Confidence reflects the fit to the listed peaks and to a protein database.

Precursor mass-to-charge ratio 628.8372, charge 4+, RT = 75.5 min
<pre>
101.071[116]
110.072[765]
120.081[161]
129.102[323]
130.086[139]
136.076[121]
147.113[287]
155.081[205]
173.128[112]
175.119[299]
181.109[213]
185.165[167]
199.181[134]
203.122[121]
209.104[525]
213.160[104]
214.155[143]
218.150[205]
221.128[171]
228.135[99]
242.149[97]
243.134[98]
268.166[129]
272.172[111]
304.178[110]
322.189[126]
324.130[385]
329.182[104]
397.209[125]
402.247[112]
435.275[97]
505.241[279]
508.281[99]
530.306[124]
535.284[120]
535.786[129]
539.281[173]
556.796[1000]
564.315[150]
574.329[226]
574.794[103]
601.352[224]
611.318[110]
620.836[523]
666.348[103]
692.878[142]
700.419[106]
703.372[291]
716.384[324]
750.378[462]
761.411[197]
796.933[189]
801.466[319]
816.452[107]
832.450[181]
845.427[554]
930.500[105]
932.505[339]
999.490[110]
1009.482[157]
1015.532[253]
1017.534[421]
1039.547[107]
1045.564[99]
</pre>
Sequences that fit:
1. HALLEADVAAHQDRIENIAVQAK [99%]
Molecular formula: C108H178N34O35
Calculated monoisotopic mass: 2511.3194 Da
Precursor neutral mass: 2511.320 Da
Order not fixed by the main ion series: H1-A2, A6-D7, Q12-I18, A19-Q21
Annotation: [(147.113, "y1+"), (218.150, "y2+"), (692.878, "y12++"), (761.411, "y13++"), (796.933, "y14++"), (832.450, "y15++"), (1039.547, "y19++"), (209.104, "b2+"), (322.189, "b3+"), (435.275, "b4+"), (564.315, "b5+"), (750.378, "b7+"), (666.348, "b18+++"), (129.102, "y1-H2O+"), (130.086, "y1-NH3+"), (329.182, "y3-NH3+"), (930.500, "y17-H2O++"), (304.178, "b3-H2O+"), (181.109, "a2+"), (242.149, "internal-VAA"), (101.071, "Imm-Q"), (110.072, "Imm-H")]

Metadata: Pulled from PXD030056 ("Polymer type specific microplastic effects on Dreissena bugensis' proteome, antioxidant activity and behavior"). Taxon: Dreissena rostriformis bugensis. Recorded for this sample: material: digestive gland. Enzyme used for proteolysis: trypsin. The peptides were measured on Q Exactive HF-X.